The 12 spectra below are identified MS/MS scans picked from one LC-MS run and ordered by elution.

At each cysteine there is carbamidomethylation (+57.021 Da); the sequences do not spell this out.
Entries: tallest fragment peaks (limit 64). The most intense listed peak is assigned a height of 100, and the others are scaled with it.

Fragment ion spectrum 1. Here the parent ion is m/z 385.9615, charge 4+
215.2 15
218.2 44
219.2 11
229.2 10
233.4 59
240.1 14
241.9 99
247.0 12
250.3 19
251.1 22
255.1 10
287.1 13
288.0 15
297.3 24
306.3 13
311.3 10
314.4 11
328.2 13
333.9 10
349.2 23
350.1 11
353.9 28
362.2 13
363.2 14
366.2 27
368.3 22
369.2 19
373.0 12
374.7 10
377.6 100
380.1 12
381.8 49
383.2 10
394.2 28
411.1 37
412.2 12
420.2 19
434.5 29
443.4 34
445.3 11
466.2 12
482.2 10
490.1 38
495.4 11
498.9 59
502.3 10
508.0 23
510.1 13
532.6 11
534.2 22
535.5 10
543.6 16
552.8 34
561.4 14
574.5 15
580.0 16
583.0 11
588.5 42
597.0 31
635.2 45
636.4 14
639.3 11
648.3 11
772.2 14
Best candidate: KKGNVEIHTNAMAK
Probability: 99%
Explained intensity: 24%
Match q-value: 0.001
Protein: Dihydrolipoyl dehydrogenase (pdhD, P21880)
Residues whose order the peaks leave open: K1-V5, A13-K14
Annotated peaks: {"y2": 218.2, "y3": 349.2, "y4": 420.2, "y5": 534.2, "y6": 635.2, "y7": 772.2, "y8^2": 443.4, "y9^2": 508.0, "b10^2": 561.4, "b11^2": 597.0, "a2": 229.2, "p-18^4": 381.8, "y6 M+1": 636.4}

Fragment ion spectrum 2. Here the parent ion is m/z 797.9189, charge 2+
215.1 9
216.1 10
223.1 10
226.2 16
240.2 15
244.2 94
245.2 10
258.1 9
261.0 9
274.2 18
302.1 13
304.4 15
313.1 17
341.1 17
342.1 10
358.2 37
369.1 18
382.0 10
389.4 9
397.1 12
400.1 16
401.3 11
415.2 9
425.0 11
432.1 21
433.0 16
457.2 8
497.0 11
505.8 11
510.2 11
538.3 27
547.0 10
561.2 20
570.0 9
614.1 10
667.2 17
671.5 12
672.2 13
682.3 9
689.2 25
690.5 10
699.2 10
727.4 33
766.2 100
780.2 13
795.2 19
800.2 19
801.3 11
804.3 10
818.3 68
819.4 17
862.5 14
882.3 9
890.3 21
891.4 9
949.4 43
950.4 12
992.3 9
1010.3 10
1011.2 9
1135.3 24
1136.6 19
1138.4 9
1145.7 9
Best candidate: GRADTLIYM(ox)TVNPK
Probability: 99%
Explained intensity: 18%
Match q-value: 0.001
Residues whose order the peaks leave open: G1-D4, T5-I7, Y8-T10, P13-K14
Annotated peaks: {"y2": 244.2, "y3": 358.2, "y4": 457.2, "b4": 400.1, "b7": 727.4, "y3-17": 341.1}

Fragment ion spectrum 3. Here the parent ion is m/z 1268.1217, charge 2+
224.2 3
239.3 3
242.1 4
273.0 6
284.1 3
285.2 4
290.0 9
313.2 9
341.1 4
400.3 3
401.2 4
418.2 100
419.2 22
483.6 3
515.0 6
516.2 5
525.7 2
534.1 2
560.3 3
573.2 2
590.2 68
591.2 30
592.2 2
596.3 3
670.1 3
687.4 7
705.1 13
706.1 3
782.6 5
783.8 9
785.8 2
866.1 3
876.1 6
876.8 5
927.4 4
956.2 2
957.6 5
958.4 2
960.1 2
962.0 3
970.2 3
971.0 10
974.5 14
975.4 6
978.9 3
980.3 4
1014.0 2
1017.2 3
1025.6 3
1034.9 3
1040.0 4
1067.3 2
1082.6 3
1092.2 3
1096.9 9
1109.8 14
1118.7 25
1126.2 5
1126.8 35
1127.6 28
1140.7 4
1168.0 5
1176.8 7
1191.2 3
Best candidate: ALVPSGASTGEYEAVELRDGDKDR
Probability: 99%
Explained intensity: 57%
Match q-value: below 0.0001
Protein: Enolase (eno, P37869)
Residues whose order the peaks leave open: A1-V3, P4-A7, S8-E11, Y12-E16, L17-R18, G20-D21, D23-R24
Annotated peaks: {"y2": 290.0, "y3": 418.2, "y5": 590.2, "y6": 705.1, "y8": 974.5, "y13^2": 783.8, "y21^2": 1126.8, "b3": 284.1, "b7": 596.3, "y2-17": 273.0, "y3-17": 401.2, "y5-17": 573.2, "y3 M+1": 419.2, "y5 M+1": 591.2, "y6 M+1": 706.1, "y8 M+1": 975.4}

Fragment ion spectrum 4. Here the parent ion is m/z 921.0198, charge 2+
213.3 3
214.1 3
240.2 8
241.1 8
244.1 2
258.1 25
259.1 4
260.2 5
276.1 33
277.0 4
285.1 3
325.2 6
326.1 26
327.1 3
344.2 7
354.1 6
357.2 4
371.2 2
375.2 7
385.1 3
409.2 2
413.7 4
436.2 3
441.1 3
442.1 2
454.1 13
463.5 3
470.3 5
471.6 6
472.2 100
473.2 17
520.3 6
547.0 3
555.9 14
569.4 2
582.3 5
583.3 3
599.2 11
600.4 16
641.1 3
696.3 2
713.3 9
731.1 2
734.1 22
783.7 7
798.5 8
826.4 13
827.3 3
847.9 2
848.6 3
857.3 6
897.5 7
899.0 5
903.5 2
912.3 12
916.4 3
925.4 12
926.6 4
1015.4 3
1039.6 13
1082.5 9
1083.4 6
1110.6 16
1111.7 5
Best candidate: TRLVENIVNAMKPVEK
Probability: 99%
Explained intensity: 67%
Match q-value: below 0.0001
Protein: Vegetative catalase (katA, P26901)
Residues whose order the peaks leave open: T1-R2, E15-K16
Annotated peaks: {"y2": 276.1, "y3": 375.2, "y4": 472.2, "y5": 600.4, "y8": 916.4, "y9": 1015.4, "b2": 258.1, "b3": 371.2, "b4": 470.3, "b5": 599.2, "b6": 713.3, "b7": 826.4, "b8": 925.4, "b9": 1039.6, "b10": 1110.6, "b13^2": 734.1, "y3-18": 357.2, "b2-18": 240.2, "b3-17": 354.1, "b6-17": 696.3, "a7": 798.5, "a8": 897.5, "y4-18 or b8-18^2": 454.1, "b10^2 or y10-18^2": 555.9, "y4 M+1": 473.2, "b7 M+1": 827.3, "b8 M+1": 926.6}

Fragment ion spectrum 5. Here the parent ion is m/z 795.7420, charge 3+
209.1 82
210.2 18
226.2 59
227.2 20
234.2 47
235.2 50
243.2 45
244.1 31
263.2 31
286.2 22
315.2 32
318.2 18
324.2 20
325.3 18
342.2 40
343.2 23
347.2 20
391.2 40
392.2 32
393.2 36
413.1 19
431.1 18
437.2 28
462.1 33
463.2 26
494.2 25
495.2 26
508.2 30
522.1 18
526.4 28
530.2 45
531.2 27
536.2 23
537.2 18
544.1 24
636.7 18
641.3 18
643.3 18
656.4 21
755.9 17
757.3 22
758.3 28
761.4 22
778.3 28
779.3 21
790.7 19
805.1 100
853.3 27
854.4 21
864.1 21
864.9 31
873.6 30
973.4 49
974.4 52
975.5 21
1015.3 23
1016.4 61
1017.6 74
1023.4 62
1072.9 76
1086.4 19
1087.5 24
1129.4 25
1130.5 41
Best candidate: NKVDAIHPGYGFLSENIHFAR
Probability: 99%
Explained intensity: 20%
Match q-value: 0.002
Protein: Pyruvate carboxylase (pyc, Q9KWU4)
Residues whose order the peaks leave open: N1-K2, D4-I6, G9-Y10, G11-F12, S14-E15, F19-R21
Annotated peaks: {"y3": 393.2, "y4": 530.2, "y5": 643.3, "y6": 757.3, "y8": 973.4, "y9": 1086.4, "y11^3": 431.1, "y13^2": 755.9, "b2": 243.2, "b3": 342.2, "b6": 641.3, "b7": 778.3, "y15-18^2": 864.1, "b3-18": 324.2, "b7-17": 761.4}

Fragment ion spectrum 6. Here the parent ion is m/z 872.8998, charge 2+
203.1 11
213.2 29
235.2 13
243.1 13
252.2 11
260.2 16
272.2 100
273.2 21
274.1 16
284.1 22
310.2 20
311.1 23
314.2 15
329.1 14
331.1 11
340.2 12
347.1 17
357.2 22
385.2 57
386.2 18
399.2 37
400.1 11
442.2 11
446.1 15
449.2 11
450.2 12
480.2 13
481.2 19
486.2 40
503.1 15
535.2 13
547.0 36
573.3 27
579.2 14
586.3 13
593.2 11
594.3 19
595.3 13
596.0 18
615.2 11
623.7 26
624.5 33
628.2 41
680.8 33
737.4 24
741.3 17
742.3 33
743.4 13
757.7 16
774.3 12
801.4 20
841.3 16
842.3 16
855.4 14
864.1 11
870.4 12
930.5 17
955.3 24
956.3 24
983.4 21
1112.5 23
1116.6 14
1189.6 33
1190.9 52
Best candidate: ETPDADWEDISPELK
Probability: 90%
Explained intensity: 16%
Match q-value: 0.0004
Protein: tRNA nuclease WapA (wapA, Q07833)
Residues whose order the peaks leave open: E1-D6, D9-I10, P12-E13, L14-K15
Annotated peaks: {"y2": 260.2, "y4": 486.2, "y5": 573.3, "y7": 801.4, "y8": 930.5, "y9": 1116.6, "y2-17": 243.1, "b2-18": 213.2, "b3-18": 310.2, "a2": 203.1, "p-18^2": 864.1}

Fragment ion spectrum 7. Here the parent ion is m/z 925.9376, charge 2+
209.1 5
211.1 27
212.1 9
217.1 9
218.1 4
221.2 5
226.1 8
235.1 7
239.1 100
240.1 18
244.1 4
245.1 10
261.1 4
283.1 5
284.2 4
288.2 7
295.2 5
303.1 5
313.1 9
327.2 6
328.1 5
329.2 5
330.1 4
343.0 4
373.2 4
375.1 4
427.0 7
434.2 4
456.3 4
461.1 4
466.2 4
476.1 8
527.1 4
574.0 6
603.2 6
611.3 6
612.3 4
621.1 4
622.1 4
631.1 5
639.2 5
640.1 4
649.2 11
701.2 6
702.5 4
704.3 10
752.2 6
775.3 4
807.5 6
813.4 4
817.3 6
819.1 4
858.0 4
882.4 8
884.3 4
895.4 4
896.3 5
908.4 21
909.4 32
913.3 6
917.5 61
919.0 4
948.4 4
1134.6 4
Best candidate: HTPFFSNYRPQFYF
Probability: 90%
Explained intensity: 27%
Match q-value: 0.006
Protein: Elongation factor Tu (tuf, P33166)
Residues whose order the peaks leave open: H1-T2, P3-S6, N7-R9, P10-Q11, Y13-F14
Annotated peaks: {"y2": 329.2, "y3": 476.1, "y5": 701.2, "y8": 1134.6, "b2": 239.1, "b7-18": 813.4, "a2": 211.1}

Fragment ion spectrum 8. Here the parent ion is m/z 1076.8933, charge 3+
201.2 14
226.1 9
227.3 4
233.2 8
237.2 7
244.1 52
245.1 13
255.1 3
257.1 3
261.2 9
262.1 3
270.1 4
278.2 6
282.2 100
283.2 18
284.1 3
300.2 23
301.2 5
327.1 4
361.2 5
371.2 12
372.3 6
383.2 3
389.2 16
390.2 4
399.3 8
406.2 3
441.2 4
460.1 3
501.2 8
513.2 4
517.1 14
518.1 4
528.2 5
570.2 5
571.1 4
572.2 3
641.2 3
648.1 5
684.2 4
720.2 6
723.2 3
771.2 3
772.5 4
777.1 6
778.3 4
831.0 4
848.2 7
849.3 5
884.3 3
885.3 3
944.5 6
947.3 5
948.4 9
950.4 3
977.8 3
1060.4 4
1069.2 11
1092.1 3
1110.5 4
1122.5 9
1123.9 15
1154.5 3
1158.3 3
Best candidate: VTVVPYQQMEAVYNIKPDGIVLSNGPGDPK
Probability: 90%
Explained intensity: 47%
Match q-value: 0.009
Protein: Carbamoyl phosphate synthase arginine-specific small chain (carA, P36838)
Residues whose order the peaks leave open: V1-T2, P5-M9, E10-I20, S23-N24, P26-D28, P29-K30
Annotated peaks: {"y2": 244.1, "y5": 513.2, "y6": 570.2, "y8": 771.2, "y9": 884.3, "y21^2": 1092.1, "b2": 201.2, "b3": 300.2, "b4": 399.3, "b20^2": 1123.9, "y2-18": 226.1, "b3-18": 282.2, "a4": 371.2}

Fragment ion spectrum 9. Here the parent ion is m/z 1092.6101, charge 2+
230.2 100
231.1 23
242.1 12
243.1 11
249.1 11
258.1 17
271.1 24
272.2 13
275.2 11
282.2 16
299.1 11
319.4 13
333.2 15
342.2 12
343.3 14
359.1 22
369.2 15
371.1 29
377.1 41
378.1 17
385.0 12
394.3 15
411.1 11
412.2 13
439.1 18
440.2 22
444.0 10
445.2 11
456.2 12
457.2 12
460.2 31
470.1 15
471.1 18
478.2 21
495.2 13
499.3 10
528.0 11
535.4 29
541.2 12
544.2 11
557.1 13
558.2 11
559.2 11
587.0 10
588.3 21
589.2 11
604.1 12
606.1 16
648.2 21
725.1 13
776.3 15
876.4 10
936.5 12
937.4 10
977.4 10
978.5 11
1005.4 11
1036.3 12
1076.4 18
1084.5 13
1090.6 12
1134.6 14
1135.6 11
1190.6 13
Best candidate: TQFTQPALYVVNALSYLKK
Probability: 90%
Explained intensity: 30%
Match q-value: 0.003
Protein: Polyketide biosynthesis malonyl CoA-acyl carrier protein transacylase PksC (pksC, O34825)
Residues whose order the peaks leave open: T1-Q2, P6-Y9, N12-L17
Annotated peaks: {"y2": 275.2, "y8": 936.5, "y10": 1134.6, "b2": 230.2, "b3": 377.1, "b4": 478.2, "b5": 606.1, "y2-17": 258.1, "b3-18": 359.1, "b4-18": 460.2, "b5-18": 588.3, "y10 M+1": 1135.6}

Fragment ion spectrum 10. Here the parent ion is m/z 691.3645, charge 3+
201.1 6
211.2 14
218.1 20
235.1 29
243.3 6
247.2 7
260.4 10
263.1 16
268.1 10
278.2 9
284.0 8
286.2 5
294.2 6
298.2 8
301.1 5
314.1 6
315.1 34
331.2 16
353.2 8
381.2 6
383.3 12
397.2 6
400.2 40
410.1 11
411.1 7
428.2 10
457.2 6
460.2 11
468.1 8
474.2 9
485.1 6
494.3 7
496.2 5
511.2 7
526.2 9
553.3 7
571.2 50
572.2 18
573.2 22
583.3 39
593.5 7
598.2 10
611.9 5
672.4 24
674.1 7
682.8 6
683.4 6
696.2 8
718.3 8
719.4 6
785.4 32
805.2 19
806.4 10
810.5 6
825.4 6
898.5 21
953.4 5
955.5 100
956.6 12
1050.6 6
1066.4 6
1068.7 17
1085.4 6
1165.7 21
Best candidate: YVFVTPLWNFSFPPVMK
Probability: 99%
Explained intensity: 24%
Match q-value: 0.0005
Protein: FMN-dependent NADH:quinone oxidoreductase 2 (azoR2, O32224)
Residues whose order the peaks leave open: Y1-V2, V4-P6, L7-W8, N9-F10, P14-V15, M16-K17
Annotated peaks: {"y2": 278.2, "y4": 474.2, "y5": 571.2, "y5^2": 286.2, "y6": 718.3, "y7": 805.2, "y9": 1066.4, "y11^2": 683.4, "b2": 263.1, "b3": 410.1, "y4-17": 457.2, "y5-18": 553.3, "a2": 235.1, "y5 M+1": 572.2, "y7 M+1": 806.4}

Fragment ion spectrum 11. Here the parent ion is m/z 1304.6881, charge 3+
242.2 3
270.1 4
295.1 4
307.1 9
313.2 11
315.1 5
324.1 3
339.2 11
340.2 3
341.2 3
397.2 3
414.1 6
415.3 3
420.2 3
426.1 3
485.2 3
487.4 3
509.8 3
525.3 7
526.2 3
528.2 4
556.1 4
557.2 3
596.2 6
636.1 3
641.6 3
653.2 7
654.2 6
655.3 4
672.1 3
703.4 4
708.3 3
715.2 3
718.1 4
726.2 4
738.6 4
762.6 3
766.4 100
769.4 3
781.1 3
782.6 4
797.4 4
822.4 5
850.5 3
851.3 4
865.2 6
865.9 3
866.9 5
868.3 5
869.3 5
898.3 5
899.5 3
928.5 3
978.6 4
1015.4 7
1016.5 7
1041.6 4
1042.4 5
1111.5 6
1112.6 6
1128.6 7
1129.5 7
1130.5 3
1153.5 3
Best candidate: QAITPNTAAFLFEPIQGEAGIVIPPEGFLQEAAAICK
Probability: 90%
Explained intensity: 16%
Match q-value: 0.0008
Protein: Ornithine aminotransferase (rocD, P38021)
Residues whose order the peaks leave open: Q1-I3, P5-T7, F12-A34, C36-K37
Annotated peaks: {"y2": 307.1, "y3": 420.2, "b3": 313.2, "b4": 414.1, "b7": 726.2, "b8": 797.4, "b9": 868.3, "b10": 1015.4, "b11": 1128.6, "b3-18": 295.1}

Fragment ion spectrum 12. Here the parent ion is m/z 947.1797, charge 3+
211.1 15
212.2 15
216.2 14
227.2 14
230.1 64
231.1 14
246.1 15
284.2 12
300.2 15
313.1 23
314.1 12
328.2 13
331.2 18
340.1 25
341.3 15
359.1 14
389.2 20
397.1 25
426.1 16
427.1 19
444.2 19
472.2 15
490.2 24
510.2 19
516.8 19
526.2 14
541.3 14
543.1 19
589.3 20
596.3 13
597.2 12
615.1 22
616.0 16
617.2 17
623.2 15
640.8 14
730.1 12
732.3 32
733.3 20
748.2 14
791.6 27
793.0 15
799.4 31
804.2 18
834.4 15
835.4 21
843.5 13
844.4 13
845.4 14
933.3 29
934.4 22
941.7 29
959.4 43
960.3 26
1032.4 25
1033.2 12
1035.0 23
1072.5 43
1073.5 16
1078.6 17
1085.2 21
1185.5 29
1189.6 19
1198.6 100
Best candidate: AM(ox)TAVVSGAEVILPLEGLINIDEEIAR
Probability: 99%
Explained intensity: 30%
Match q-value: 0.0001
Protein: Valine--tRNA ligase (valS, Q05873)
Residues whose order the peaks leave open: A1-V5, S7-E10, P14-E16, A26-R27
Annotated peaks: {"y2": 246.1, "y3": 359.1, "y5": 617.2, "y6": 732.3, "y7": 845.4, "y8": 959.4, "y9": 1072.5, "y10": 1185.5, "y14^2": 791.6, "b5": 490.2, "b6": 589.3, "b10": 933.3, "b11": 1032.4, "b16^2": 799.4, "y8 M+1": 960.3, "y9 M+1": 1073.5}

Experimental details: In terms of species, the sample is from Bacillus subtilis subsp. subtilis NCIB 3610 = ATCC 6051 = DSM 10. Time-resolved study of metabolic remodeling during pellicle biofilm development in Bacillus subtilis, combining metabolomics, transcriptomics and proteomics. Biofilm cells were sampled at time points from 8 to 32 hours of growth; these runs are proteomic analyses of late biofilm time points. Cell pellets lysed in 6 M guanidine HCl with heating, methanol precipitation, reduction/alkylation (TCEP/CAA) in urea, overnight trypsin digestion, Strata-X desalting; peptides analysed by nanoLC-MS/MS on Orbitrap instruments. Sample details: strain: NCIB 3610; material: pellicle biofilm cells; time: 28 h. Proteolysis was carried out with trypsin. Tandem mass spectra were obtained by HCD. Low-resolution MS/MS; allow 0.5 m/z on fragment masses.